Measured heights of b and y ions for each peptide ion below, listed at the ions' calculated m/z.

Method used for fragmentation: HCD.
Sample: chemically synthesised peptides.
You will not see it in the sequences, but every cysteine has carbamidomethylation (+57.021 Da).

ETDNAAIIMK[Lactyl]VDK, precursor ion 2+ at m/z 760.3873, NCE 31
147.113(17) <y1>;
231.098(15) <b2>;
262.140(32) <y2>;
346.124(7) <b3>;
361.208(29) <y3>;
403.228(1) <y6++>;
459.770(1) <y7++>;
460.167(7) <b4>;
531.205(20) <b5>;
561.324(38) <y4>;
587.829(1) <y10++>;
602.242(11) <b6>;
687.334(3) <b12++>;
692.365(63) <y5>;
715.326(5) <b7>;
805.449(100) <y6>;
828.410(2) <b8>;
918.533(81) <y7>;
959.450(1) <b9>;
989.570(88) <y8>;
1060.607(25) <y9>;
1159.566(1) <b10>;
1174.650(11) <y10>;
1258.635(1) <b11>;
1289.677(11) <y11>;
1390.725(1) <y12>

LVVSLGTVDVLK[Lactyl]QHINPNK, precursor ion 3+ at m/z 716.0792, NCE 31
147.113(34) <y1>;
213.160(100) <b2>;
261.156(19) <y2>;
312.228(13) <b3>;
358.208(58) <y3>;
472.251(33) <y4>;
512.344(3) <b5>;
582.330(8) <y9++>;
585.336(39) <y5>;
631.864(5) <y10++>;
670.413(15) <b7>;
689.378(19) <y11++>;
722.394(37) <y6>;
738.912(20) <y12++>;
789.436(8) <y13++>;
817.947(30) <y14++>;
850.453(4) <y7>;
874.489(12) <y15++>;
918.005(24) <y16++>;
967.539(19) <y17++>;
1050.569(30) <y8>;
1163.653(21) <y9>;
1262.722(13) <y10>;
1377.749(9) <y11>;
1476.817(8) <y12>;
1577.865(4) <y13>

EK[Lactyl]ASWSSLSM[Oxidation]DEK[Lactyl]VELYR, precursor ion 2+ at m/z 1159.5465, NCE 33
175.119(54) <y1>;
330.166(96) <b2>;
338.182(54) <y2>;
401.203(84) <b3>;
451.266(61) <y3>;
488.235(27) <b4>;
580.309(100) <y4>;
679.377(48) <y5>;
879.493(53) <y6>;
1008.536(85) <y7>;
1123.563(65) <y8>;
1270.598(34) <y9>;
1357.630(92) <y10>;
1470.714(30) <y11>;
1557.746(45) <y12>;
1644.779(59) <y13>;
1830.858(9) <y14>;
1917.890(10) <y15>

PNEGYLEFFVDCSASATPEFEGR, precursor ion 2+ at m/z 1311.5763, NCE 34
175.119(29) <y1>;
212.103(36) <b2>;
232.140(24) <y2>;
341.146(43) <b3>;
398.167(35) <b4>;
508.251(25) <y4>;
561.230(17) <b5>;
674.314(19) <b6>;
734.347(66) <y6>;
835.394(26) <y7>;
906.432(11) <y8>;
950.425(12) <b8>;
993.464(27) <y9>;
1064.501(19) <y10>;
1151.533(15) <y11>;
1311.563(100) <y12>;
1311.589(100) <b11>;
1426.590(52) <y13>;
1525.659(30) <y14>;
1672.727(27) <y15>;
1819.796(16) <y16>

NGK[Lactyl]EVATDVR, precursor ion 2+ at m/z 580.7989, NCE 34
172.072(6) <b2>;
175.119(14) <y1>;
274.187(77) <y2>;
372.188(50) <b3>;
389.214(6) <y3>;
490.262(14) <y4>;
495.267(3) <y8++>;
501.230(8) <b4>;
523.777(1) <y9++>;
561.299(54) <y5>;
600.299(2) <b5>;
660.367(58) <y6>;
789.410(100) <y7>;
986.479(1) <b9>;
989.526(9) <y8>;
1046.548(3) <y9>

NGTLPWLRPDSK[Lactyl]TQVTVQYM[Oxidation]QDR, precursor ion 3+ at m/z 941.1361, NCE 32
172.072(33) <b2>;
175.119(60) <y1>;
273.119(30) <b3>;
290.146(16) <y2>;
386.203(13) <b4>;
418.204(8) <y3>;
478.219(12) <y7++>;
483.256(11) <b5>;
565.240(13) <y4>;
619.320(9) <b11++>;
669.336(3) <b6>;
719.378(9) <b12++>;
728.303(28) <y5>;
782.420(4) <b7>;
856.362(28) <y6>;
883.465(9) <b15++>;
938.521(16) <b8>;
955.430(20) <y7>;
983.523(1) <b17++>;
1020.494(10) <y16++>;
1047.553(5) <b18++>;
1056.478(26) <y8>;
1129.084(5) <b19++>;
1150.600(2) <b10>;
1155.546(14) <y9>;
1170.076(5) <y18++>;
1218.602(100) <y19++>;
1283.605(2) <y10>;
1325.668(7) <y21++>;
1384.653(8) <y11>;
1437.749(6) <b12>;
1666.855(1) <b14>;
1765.923(3) <b15>

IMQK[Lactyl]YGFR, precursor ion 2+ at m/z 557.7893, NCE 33
175.119(15) <y1>;
245.132(10) <b2>;
322.187(5) <y2>;
371.698(2) <y5++>;
373.190(4) <b3>;
379.209(21) <y3>;
435.727(3) <y6++>;
501.247(4) <y7++>;
542.272(46) <y4>;
573.307(2) <b4>;
742.388(49) <y5>;
870.447(100) <y6>;
1001.487(42) <y7>

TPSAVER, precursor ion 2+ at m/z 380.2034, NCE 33
175.119(100) <y1>;
199.108(3) <b2>;
286.140(12) <b3>;
304.162(25) <y2>;
357.177(4) <b4>;
403.230(31) <y3>;
474.267(34) <y4>

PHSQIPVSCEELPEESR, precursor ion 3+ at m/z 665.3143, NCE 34
175.119(8) <y1>;
235.119(11) <b2>;
262.151(13) <y2>;
282.150(1) <b5++>;
309.148(17) <y5++>;
322.151(2) <b3>;
330.677(11) <b6++>;
365.690(2) <y6++>;
380.211(2) <b7++>;
391.194(8) <y3>;
423.727(1) <b8++>;
450.210(18) <b4>;
494.733(1) <y8++>;
520.236(8) <y4>;
563.294(51) <b5>;
568.264(2) <b10++>;
617.289(100) <y5>;
632.785(3) <b11++>;
660.346(2) <b6>;
689.327(1) <b12++>;
716.325(2) <y12++>;
730.373(24) <y6>;
759.415(12) <b7>;
846.447(5) <b8>;
859.416(22) <y7>;
988.458(50) <y8>;
1006.477(3) <b9>;
1135.520(4) <b10>;
1148.489(8) <y9>;
1235.521(15) <y10>;
1264.563(8) <b11>;
1334.589(3) <y11>;
1377.647(2) <b12>

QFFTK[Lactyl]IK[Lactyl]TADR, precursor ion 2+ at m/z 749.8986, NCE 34
175.119(43) <y1>;
276.134(22) <b2>;
290.146(8) <y2>;
361.183(16) <y3>;
388.219(1) <y6++>;
423.203(14) <b3>;
462.231(39) <y4>;
488.277(3) <y7++>;
524.250(3) <b4>;
538.801(4) <y8++>;
662.347(88) <y5>;
724.366(2) <b5>;
775.431(92) <y6>;
975.547(56) <y7>;
1076.595(81) <y8>;
1223.663(100) <y9>;
1370.731(10) <y10>

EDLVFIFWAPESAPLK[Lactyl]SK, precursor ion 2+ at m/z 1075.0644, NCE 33
147.113(6) <y1>;
234.145(7) <y2>;
245.077(24) <b2>;
358.161(43) <b3>;
434.261(22) <y3>;
457.229(19) <b4>;
514.785(2) <y9++>;
547.345(2) <y4>;
604.298(18) <b5>;
644.398(98) <y5>;
715.435(16) <y6>;
717.382(6) <b6>;
802.467(17) <y7>;
864.450(5) <b7>;
931.509(4) <y8>;
1010.543(6) <y17++>;
1028.562(100) <y9>;
1050.530(1) <b8>;
1099.599(40) <y10>;
1121.567(5) <b9>;
1285.679(25) <y11>;
1432.747(23) <y12>;
1545.831(4) <y13>;
1692.900(5) <y14>

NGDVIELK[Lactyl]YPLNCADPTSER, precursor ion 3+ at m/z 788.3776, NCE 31
172.072(4) <b2>;
175.119(100) <y1>;
287.099(14) <b3>;
295.151(5) <y5++>;
386.167(3) <b4>;
391.194(5) <y3>;
471.251(1) <b8++>;
492.241(5) <y4>;
525.219(3) <y9++>;
589.294(13) <y5>;
601.309(1) <b10++>;
628.294(7) <b6>;
630.288(2) <y11++>;
704.321(9) <y6>;
741.378(3) <b7>;
775.358(8) <y7>;
941.494(2) <b8>;
1428.737(2) <b12>

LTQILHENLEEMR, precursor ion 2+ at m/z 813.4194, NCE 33
175.119(42) <y1>;
215.139(16) <b2>;
306.159(30) <y2>;
343.198(52) <b3>;
456.282(22) <b4>;
529.240(24) <y8++>;
791.372(28) <y6>;
920.414(50) <y7>;
1057.473(100) <y8>;
1170.557(56) <y9>;
1283.641(20) <y10>